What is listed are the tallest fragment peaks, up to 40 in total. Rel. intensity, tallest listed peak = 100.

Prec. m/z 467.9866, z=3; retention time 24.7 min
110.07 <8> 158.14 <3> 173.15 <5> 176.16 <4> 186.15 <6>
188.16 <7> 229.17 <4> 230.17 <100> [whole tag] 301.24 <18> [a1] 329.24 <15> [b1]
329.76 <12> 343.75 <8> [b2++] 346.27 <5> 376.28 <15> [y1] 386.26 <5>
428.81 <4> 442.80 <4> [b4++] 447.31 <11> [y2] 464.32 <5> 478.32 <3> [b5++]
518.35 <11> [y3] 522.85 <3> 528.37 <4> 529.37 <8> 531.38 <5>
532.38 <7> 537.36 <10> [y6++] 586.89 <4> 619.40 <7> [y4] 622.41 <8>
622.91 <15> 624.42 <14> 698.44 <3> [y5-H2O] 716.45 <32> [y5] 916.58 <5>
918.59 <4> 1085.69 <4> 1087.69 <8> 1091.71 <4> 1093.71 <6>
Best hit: [TMT6plex]-VK[TMT6plex]PTAAK[TMT6plex]
ID confidence: confident
PTMs: a TMT 6/10/11-plex tag on the N-terminus, a TMT 6/10/11-plex tag on K2 and a TMT 6/10/11-plex tag on K7
Elemental formula: C56[13C]12H119N12[15N]3O15
Theoretical neutral mass: 1400.9324 Da
Mass error: +4.0 ppm
Share of listed intensity explained: 59%
Bond coverage: 6 of 6
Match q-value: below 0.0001
Source protein: Triadin (Trdn, E9Q9K5)
Residues: 230-236
Taxon: Mus musculus
Measured neutral mass: 1400.938 Da
Order taken from the database: none

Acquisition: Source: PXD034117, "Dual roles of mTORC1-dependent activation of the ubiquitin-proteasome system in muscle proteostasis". The biological material was derived from Mus musculus. Conditions of this sample: material: skeletal muscle. Digestion was done with trypsin. Data acquired on Q Exactive HF.